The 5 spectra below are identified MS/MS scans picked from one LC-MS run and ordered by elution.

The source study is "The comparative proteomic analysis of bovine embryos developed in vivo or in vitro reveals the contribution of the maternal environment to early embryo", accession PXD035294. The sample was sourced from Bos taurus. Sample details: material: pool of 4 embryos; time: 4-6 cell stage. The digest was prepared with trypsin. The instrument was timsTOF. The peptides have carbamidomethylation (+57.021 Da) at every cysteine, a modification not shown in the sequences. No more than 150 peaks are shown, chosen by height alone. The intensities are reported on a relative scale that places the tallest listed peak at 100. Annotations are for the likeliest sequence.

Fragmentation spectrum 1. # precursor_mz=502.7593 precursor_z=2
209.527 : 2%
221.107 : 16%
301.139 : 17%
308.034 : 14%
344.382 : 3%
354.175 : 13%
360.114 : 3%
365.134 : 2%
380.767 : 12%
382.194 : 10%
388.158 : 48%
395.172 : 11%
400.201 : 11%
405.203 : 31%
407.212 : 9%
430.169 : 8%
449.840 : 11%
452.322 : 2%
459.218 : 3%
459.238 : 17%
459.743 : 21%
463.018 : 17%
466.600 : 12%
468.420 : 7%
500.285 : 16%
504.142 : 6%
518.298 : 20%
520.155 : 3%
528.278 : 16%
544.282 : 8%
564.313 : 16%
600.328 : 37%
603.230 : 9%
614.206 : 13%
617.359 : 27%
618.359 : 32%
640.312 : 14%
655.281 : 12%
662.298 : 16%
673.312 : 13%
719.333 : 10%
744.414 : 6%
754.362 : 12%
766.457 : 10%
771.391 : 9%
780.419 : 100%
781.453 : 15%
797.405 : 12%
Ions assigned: y4+ at 405.20, y5+ +L at 518.30, y6+ +V at 617.36, y7+ +Y at 780.42, y8++ +H at 459.24, b3+ +SHY at 388.16, b7+ at 771.39, y5-H2O+ at 500.29, y6-NH3+ at 600.33, y7-NH3++ at 382.19, b7-NH3+ at 754.36
Proposed peptide: SHYVLNGSK (confidence 99%)

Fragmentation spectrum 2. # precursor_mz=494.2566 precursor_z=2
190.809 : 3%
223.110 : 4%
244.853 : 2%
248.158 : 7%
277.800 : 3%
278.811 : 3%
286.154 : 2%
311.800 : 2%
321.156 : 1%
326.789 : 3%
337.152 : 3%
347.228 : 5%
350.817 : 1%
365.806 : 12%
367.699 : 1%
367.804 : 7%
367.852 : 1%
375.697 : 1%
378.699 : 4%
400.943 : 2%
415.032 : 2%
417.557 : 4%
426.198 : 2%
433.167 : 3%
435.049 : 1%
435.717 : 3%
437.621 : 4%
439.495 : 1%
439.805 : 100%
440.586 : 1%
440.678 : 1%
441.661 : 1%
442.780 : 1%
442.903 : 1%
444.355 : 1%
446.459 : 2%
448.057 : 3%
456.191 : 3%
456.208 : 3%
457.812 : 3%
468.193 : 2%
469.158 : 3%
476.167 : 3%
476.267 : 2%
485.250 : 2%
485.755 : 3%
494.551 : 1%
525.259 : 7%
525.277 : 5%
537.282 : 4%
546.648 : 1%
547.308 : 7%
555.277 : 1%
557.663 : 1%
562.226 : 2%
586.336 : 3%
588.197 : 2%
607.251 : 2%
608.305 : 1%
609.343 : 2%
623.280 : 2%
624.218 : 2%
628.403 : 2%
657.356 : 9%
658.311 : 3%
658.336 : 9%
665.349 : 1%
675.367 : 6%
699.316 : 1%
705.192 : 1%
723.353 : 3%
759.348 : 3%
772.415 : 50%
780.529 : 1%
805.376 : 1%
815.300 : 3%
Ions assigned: y2+ +TK at 248.16, y3+ +V at 347.23, y4+ +E at 476.27, y5+ +A at 547.31, y6+ +Q at 675.37, y7+ +P at 772.42, y6-H2O+ at 657.36, y6-NH3+ at 658.34, b6-H2O+ at 623.28, prec-H2O++ at 485.25, internal PQAE at 426.20
Proposed peptide: QSPQAEVTK (confidence 99%)

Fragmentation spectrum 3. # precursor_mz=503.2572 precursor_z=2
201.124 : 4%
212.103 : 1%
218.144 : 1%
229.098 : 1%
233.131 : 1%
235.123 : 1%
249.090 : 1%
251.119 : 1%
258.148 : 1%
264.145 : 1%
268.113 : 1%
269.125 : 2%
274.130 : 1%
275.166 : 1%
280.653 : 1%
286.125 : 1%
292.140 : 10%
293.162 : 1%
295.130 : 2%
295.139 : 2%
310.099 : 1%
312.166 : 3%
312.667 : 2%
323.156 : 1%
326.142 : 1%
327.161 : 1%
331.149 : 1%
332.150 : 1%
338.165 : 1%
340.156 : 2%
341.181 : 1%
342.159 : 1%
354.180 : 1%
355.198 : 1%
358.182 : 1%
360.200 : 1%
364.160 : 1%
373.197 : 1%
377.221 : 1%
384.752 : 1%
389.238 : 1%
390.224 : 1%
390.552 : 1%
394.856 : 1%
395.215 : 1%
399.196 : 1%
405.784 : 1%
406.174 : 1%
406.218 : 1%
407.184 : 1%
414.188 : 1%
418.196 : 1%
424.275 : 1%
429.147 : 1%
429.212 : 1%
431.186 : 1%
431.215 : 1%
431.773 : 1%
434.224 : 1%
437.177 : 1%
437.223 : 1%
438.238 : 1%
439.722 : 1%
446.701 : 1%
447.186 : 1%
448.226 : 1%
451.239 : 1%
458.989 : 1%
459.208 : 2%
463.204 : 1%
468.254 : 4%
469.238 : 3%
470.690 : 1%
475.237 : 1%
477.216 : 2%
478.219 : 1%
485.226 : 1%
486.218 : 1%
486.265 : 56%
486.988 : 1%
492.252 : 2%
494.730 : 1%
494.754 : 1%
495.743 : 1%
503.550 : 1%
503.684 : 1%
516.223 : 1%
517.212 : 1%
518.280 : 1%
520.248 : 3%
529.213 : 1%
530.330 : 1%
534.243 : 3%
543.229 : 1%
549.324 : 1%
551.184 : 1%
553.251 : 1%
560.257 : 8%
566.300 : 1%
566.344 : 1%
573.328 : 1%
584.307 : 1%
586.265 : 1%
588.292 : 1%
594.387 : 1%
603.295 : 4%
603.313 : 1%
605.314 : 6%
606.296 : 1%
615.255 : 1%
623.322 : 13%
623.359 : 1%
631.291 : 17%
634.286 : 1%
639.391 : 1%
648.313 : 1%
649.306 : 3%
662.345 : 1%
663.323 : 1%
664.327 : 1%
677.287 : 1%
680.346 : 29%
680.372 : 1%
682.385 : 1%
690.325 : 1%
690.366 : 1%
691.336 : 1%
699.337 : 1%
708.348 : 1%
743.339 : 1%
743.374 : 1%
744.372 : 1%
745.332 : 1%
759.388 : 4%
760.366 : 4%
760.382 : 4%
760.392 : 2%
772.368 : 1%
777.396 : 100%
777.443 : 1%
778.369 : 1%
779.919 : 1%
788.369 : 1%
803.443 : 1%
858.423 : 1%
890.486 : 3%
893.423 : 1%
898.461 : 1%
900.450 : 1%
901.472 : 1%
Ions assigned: y3+ +GAK at 275.17, y5+ +PN at 486.27, y6+ +H at 623.32, y6++ at 312.17, y7+ +G at 680.35, y8+ +P at 777.40, y9+ +L at 890.49, b5+ at 520.25, b8+ +PNG at 788.37, y3-NH3+ at 258.15, y5-NH3+ at 469.24, y5-NH3++ at 235.12, y6-NH3+ at 606.30, y7-NH3+ at 663.32, y8-NH3+ at 760.37, a2+ at 201.12, a5+ at 492.25, internal PN at 212.10, internal PNG at 269.13, internal PGH at 292.14, internal PGHPNG at 560.26, y6++ isotope at 312.67, y7-NH3+ isotope at 664.33
Proposed peptide: DLPGHPNGAK (confidence 99%)

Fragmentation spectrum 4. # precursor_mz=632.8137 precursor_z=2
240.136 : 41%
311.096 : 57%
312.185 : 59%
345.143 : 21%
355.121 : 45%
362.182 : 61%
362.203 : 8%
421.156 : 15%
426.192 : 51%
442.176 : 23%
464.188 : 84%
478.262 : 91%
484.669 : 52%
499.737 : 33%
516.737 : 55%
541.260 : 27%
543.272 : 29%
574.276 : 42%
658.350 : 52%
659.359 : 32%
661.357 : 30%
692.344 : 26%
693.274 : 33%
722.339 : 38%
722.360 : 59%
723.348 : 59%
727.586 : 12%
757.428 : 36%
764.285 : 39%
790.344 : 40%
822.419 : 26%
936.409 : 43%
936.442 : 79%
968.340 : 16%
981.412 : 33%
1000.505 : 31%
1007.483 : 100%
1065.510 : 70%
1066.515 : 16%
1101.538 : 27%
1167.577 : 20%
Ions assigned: y4+ at 478.26, y6+ +PM[Oxidation] at 722.36, y8+ +DV at 936.44, y9+ +A at 1007.48, b6+ at 543.27, y6-CH4SO+ at 658.35, y10-CH4SO+ at 1000.51, y11-H2O++ at 574.28, b3-H2O+ at 240.14, b5-H2O+ at 426.19, y6-CH4SO+ isotope at 659.36
Proposed peptide: VTGADVPM[Oxidation]PYAK (confidence 90%)

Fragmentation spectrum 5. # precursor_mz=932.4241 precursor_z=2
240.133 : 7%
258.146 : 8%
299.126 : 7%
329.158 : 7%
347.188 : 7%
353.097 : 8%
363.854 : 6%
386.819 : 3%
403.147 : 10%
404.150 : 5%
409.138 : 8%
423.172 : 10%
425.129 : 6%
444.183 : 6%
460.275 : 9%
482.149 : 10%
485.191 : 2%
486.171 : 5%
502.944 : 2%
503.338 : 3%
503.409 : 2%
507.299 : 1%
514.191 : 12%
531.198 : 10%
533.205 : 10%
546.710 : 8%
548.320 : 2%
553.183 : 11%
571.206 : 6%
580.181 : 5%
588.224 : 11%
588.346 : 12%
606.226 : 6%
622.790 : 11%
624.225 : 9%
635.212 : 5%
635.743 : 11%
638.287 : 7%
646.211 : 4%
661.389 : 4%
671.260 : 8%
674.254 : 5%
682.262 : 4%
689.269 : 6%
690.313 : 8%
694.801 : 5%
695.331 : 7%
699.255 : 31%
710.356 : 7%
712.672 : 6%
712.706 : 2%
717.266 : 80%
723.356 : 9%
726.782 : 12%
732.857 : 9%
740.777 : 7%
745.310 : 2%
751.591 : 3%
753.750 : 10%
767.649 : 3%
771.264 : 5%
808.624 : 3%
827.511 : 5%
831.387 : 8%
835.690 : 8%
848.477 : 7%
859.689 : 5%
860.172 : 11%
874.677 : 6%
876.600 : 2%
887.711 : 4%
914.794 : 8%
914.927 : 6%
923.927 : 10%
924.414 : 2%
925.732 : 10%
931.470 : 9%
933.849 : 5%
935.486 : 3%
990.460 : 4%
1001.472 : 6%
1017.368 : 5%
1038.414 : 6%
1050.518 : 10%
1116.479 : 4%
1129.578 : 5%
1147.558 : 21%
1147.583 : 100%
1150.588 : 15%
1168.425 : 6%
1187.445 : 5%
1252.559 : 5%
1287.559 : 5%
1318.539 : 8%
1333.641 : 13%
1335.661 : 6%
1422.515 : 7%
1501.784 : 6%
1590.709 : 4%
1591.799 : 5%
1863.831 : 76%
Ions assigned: y3+ +AEK at 347.19, y4+ +L at 460.28, y8+ at 848.48, y9+ +S at 935.49, y10+ +D at 1050.52, y11+ +P at 1147.58, y13+ +GE at 1333.64, y16++ +AEQ at 831.39, b4+ at 403.15, b5+ +Q at 531.20, b6+ +G at 588.22, b7+ +E at 717.27, y2-H2O+ at 258.15, y11-H2O+ at 1129.58, b6-NH3+ at 571.21, b7-H2O+ at 699.26, b12-NH3+ at 1187.45, a7+ at 689.27, prec-NH3++ at 923.93, prec+ at 1863.83, b4+ isotope at 404.15
Proposed peptide: DSAEQGEPDSSTLSLAEK (confidence 99%)